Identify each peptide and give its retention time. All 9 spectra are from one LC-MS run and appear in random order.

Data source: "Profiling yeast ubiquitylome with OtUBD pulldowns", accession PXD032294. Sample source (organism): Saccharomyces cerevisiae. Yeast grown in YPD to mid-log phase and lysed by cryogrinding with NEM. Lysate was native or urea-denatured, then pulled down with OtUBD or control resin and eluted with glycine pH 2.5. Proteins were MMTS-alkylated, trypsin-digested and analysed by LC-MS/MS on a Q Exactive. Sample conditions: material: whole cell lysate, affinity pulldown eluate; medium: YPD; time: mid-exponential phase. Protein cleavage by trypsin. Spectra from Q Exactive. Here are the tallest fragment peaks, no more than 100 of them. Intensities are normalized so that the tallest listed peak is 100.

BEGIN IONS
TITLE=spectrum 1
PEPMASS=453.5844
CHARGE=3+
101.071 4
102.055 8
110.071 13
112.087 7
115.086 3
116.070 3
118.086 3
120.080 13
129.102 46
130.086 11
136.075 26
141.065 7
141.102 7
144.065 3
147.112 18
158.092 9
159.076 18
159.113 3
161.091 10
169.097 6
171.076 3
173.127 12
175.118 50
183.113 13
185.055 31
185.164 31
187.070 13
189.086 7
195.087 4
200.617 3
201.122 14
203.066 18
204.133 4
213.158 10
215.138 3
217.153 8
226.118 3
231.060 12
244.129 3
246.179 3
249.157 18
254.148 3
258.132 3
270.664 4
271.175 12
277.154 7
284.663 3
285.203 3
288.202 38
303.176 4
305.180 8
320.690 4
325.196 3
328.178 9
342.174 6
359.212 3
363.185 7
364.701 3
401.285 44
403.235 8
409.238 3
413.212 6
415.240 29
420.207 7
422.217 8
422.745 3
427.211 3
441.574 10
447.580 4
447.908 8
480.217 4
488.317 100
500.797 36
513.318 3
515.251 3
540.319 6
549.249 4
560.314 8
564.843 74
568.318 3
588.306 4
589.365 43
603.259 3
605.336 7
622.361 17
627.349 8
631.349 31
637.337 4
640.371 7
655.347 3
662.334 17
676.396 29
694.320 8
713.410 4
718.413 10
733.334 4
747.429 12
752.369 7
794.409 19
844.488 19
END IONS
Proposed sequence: DDKRPASTSLLR
Assignment confidence: firm
Fragment assignments: y4+ (488.317); y10++ (564.843); y1+ (175.118); y3+ (401.285); y5+ (589.365); y2+ (288.202); y9++ (500.797); y6+ (676.396); y11+++ (415.240); y8+ (844.488); internal AS (159.076); a2+ (203.066); y11++ (622.361); internal SL (201.122); internal SL-H2O (183.113); internal SL-CO (173.127); b2+ (231.060); y7+ (747.429); y2-NH3+ (271.175); internal ST-CO (161.091); y1-NH3+ (158.092); parent-NH3+++ (447.908); internal AS-H2O (141.065); internal PA-CO (141.102); b7-H2O+ (752.369); internal ST (189.086); immonium R-NH3 (112.087); internal PA (169.097); b6++ (342.174); parent-H2O+++ (447.580); internal KR (285.203); b3-H2O++ (171.076); b8-H2O++ (427.211); b4+ (515.251); internal RPA (325.196); b4++ (258.132); internal DK (244.129); y8++ (422.745)
Eluted at 49.3 min

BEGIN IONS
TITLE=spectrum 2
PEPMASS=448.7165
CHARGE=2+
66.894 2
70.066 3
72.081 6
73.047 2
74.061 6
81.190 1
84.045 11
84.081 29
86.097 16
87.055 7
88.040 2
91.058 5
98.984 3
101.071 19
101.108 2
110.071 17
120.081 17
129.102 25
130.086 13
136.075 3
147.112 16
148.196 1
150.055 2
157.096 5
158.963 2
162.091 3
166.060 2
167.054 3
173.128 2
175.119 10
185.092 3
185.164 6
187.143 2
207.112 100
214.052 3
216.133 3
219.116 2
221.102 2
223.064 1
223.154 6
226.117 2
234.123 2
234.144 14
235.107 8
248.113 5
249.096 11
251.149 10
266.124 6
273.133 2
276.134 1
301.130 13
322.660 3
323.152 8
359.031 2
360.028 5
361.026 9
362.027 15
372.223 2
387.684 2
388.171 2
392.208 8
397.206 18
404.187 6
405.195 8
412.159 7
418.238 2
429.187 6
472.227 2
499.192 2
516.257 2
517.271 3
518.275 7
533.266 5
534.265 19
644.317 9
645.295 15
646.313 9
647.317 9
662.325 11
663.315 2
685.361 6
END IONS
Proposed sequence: SFQHYSK
Assignment confidence: firm
Fragment assignments: a2+ (207.112); immonium K-NH3 (84.081); y1-H2O+ (129.102); y4+ (534.265); immonium Q (101.071); y3+ (397.206); immonium H (110.071); immonium F (120.081); y1+ (147.112); y5-NH3+ (645.295); y2+ (234.144); internal HY (301.130); y1-NH3+ (130.086); immonium Q-NH3 (84.045); y5+ (662.325); y5-H2O+ (644.317); b2+ (235.107); y6++ (405.195); y5-NH3++ (323.152); internal QH (266.124); internal QHY (429.187); immonium Y (136.075); y2-H2O+ (216.133); y5-H2O++ (322.660); internal HY-CO (273.133); y4-H2O+ (516.257); immonium K (101.108); internal FQ (276.134)
Eluted at 27.6 min

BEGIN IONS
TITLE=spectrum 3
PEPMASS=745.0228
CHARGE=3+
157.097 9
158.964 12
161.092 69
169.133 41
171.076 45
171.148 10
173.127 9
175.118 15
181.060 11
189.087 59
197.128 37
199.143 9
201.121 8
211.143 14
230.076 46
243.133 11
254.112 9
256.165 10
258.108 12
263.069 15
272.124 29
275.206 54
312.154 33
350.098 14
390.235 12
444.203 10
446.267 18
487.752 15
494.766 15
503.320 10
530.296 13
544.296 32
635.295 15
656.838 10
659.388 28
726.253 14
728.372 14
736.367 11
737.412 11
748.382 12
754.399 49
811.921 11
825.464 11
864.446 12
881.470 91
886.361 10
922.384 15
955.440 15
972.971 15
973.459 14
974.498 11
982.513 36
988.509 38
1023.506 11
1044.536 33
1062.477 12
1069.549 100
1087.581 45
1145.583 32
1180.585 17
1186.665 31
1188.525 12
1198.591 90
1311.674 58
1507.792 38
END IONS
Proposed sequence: TSTSSM(ox)DPVIESTGSSFLDKK
Assignment confidence: firm
Fragment assignments: y10+ (1069.549); y8+ (881.470); y11+ (1198.591); a2+ (161.092); b2+ (189.087); y12+ (1311.674); y2+ (275.206); y14++ (754.399); b2-H2O+ (171.076); internal PV-CO (169.133); y14+ (1507.792); internal PV (197.128); y9+ (982.513); internal DPV (312.154); b3-H2O+ (272.124); y11-H2O+ (1180.585); b9+ (922.384); internal M(ox)D (263.069); internal SM(ox)D (350.098); b7+ (726.253); y3+ (390.235); y8-NH3+ (864.446); y15++ (811.921); y6+ (737.412); internal IE (243.133); y4+ (503.320)
Eluted at 95.5 min

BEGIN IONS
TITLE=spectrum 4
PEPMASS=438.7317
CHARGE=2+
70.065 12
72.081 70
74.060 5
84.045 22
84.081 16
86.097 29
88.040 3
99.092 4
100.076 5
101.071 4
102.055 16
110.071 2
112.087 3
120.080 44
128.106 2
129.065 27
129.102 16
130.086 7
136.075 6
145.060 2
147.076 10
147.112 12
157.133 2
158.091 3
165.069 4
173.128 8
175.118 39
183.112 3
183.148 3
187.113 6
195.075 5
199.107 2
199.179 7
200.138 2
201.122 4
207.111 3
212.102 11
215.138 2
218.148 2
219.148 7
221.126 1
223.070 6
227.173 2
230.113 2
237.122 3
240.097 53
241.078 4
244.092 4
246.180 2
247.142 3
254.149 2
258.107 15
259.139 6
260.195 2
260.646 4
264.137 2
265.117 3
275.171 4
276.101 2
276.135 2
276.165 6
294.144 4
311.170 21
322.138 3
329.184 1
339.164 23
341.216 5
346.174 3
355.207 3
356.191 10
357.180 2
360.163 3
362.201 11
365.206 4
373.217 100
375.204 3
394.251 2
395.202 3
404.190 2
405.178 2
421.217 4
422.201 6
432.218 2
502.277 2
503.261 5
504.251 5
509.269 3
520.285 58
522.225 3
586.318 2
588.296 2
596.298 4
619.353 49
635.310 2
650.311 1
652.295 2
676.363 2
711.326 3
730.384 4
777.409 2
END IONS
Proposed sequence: EQVFPTR
Assignment confidence: firm
Fragment assignments: y3+ (373.217); immonium V (72.081); y4+ (520.285); b2-H2O+ (240.097); y5+ (619.353); immonium F (120.080); y1+ (175.118); b3-H2O+ (339.164); immonium E-H2O (84.045); a1+ (102.055); b2+ (258.107); immonium P (70.065); y3-NH3+ (356.191); internal VF-CO (219.148); y2+ (276.165); y2-NH3+ (259.139); immonium T (74.060); y4-NH3+ (503.261); b2-NH3+ (241.078); y4++ (260.646); immonium Q (101.071); y6-NH3+ (730.384); y6-H2O++ (365.206); y3-H2O+ (355.207); y1-NH3+ (158.091); internal VF (247.142); immonium R-NH3 (112.087); internal FPT (346.174); internal PT (199.107); a2+ (230.113); y4-H2O+ (502.277); a3+ (329.184)
Eluted at 55.1 min

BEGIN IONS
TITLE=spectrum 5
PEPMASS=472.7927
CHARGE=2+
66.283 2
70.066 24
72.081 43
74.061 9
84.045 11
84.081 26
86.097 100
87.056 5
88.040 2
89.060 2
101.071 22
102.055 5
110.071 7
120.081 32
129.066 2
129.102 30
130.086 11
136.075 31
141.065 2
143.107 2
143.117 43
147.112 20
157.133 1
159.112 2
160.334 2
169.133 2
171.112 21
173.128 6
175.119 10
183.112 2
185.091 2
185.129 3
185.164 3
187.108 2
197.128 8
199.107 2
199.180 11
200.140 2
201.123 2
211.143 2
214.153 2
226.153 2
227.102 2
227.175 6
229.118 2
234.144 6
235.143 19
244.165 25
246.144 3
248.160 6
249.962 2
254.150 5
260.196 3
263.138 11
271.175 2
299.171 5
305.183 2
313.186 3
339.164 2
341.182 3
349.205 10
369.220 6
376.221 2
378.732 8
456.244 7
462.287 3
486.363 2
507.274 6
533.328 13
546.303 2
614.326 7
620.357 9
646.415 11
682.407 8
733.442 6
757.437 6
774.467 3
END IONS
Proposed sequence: GLQIALTTK
Assignment confidence: firm
Fragment assignments: immonium L/I (86.097); a2+ (143.117); y1-H2O+ (129.102); immonium K-NH3 (84.081); immonium Q (101.071); b2+ (171.112); y1+ (147.112); y5+ (533.328); y6+ (646.415); immonium Q-NH3 (84.045); y1-NH3+ (130.086); y3+ (349.205); immonium T (74.061); y7-H2O++ (378.732); y2+ (248.160); y7-NH3+ (757.437); b3+ (299.171); y7+ (774.467); y4+ (462.287); internal QIA (313.186); a3+ (271.175)
Eluted at 87.4 min

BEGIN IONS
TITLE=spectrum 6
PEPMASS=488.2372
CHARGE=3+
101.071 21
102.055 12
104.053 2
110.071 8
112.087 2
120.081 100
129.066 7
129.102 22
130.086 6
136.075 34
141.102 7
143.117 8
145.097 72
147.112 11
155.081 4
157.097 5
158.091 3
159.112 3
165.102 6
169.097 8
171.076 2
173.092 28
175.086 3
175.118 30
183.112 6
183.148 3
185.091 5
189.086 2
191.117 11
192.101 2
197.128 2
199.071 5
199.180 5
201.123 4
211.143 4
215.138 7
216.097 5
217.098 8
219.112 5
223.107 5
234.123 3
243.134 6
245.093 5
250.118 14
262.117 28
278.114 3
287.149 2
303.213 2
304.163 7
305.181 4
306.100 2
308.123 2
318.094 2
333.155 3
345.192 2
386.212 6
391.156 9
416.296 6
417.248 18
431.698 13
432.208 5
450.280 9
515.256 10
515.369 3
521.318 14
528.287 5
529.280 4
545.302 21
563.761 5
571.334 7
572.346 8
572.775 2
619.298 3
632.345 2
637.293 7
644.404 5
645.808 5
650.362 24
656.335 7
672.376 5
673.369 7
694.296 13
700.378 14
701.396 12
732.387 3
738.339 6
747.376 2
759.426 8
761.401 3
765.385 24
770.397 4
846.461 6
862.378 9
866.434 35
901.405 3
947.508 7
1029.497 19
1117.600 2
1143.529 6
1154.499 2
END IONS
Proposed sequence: TAFNYTDEAFRK
Assignment confidence: firm
Fragment assignments: immonium F (120.081); a2+ (145.097); y7+ (866.434); immonium Y (136.075); b2+ (173.092); internal FN (262.117); y5+ (650.362); y6+ (765.385); y1-H2O+ (129.102); y8+ (1029.497); internal NY-CO (250.118); y4+ (521.318); immonium E (102.055); y1+ (147.112); internal AF-CO (191.117); y8++ (515.256); y3+ (450.280); y10-NH3++ (637.293); y1-NH3+ (130.086); y10++ (645.808); y9-NH3++ (563.761); internal AF (219.112); b2-H2O+ (155.081); internal AFN (333.155); internal NY (278.114); internal FN-CO (234.123); immonium R-NH3 (112.087); y5-H2O+ (632.345); y2+ (303.213); y6-H2O+ (747.376)
Eluted at 80.4 min

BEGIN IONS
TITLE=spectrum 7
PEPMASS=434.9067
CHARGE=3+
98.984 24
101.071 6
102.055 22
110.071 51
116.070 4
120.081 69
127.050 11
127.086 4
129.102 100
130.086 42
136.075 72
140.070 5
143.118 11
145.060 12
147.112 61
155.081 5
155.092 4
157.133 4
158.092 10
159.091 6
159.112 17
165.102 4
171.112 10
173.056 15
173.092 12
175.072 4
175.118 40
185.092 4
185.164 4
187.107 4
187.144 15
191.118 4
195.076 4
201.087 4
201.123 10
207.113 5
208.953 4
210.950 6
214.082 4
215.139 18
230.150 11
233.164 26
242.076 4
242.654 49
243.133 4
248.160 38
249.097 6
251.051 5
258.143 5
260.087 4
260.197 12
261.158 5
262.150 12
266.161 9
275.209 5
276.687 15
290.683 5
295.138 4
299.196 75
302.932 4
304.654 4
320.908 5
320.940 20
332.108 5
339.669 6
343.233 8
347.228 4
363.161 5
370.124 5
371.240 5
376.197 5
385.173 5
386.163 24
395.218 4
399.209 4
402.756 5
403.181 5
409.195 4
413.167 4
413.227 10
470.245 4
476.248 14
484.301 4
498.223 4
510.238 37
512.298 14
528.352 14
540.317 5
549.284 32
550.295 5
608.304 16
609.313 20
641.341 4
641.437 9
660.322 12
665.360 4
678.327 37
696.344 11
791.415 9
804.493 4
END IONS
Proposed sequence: HKFVLEDSVTK
Assignment confidence: firm
Fragment assignments: y1-H2O+ (129.102); immonium F (120.081); y1+ (147.112); immonium H (110.071); y1-NH3+ (130.086); y2+ (248.160); y6+ (678.327); y5+ (549.284); immonium E (102.055); b4+ (512.298); y6-H2O+ (660.322); y2-H2O+ (230.150); b3+ (413.227); y7+ (791.415); b2+ (266.161); y6++ (339.669); internal DSVT (403.181); internal EDS (332.108); b3-H2O+ (395.218); y2-NH3++ (116.070); a4+ (484.301); y3+ (347.228)
Eluted at 60.4 min

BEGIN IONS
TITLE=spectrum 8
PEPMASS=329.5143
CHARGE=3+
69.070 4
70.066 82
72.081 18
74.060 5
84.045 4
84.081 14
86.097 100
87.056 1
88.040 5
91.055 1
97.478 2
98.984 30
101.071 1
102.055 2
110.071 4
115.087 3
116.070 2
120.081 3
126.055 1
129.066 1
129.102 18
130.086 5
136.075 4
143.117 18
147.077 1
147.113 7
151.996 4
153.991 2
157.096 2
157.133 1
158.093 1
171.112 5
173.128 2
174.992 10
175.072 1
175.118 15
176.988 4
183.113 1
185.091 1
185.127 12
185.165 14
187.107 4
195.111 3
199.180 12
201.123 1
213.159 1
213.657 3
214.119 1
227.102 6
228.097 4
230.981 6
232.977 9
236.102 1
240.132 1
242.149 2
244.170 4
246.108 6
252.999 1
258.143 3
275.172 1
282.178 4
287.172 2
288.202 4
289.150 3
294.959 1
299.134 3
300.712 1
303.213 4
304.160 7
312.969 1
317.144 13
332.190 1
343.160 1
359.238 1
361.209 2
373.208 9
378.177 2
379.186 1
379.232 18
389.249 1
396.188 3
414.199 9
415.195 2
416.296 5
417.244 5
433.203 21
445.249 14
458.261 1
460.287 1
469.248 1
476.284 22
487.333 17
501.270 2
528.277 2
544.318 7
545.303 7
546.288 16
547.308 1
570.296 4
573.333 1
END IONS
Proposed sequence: QVDVQLER
Assignment confidence: good
Fragment assignments: immonium L/I (86.097); immonium V (72.081); y1+ (175.118); y2+ (304.160); y4+ (545.303); y3+ (417.244); immonium D (88.040); immonium E-H2O (84.045); y4-NH3+ (528.277); immonium E (102.055); a1+ (101.071); y1-NH3+ (158.093); b3+ (343.160)
Eluted at 35.6 min

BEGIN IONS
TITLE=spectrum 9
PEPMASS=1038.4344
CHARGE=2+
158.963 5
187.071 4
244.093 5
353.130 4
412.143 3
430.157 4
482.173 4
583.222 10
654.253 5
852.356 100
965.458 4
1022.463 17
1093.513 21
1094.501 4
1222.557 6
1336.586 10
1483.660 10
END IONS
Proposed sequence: GEQDYFNEAGIPTATEGC(mmts)K
Assignment confidence: firm
Fragment assignments: y8+ (852.356); y11+ (1093.513); y10+ (1022.463); y14+ (1483.660); y13+ (1336.586); y5+ (583.222); y12+ (1222.557); internal QD (244.093); y6+ (654.253); y3+ (353.130); b4+ (430.157); b2+ (187.071); y4+ (482.173); b4-H2O+ (412.143)
Eluted at 119.5 min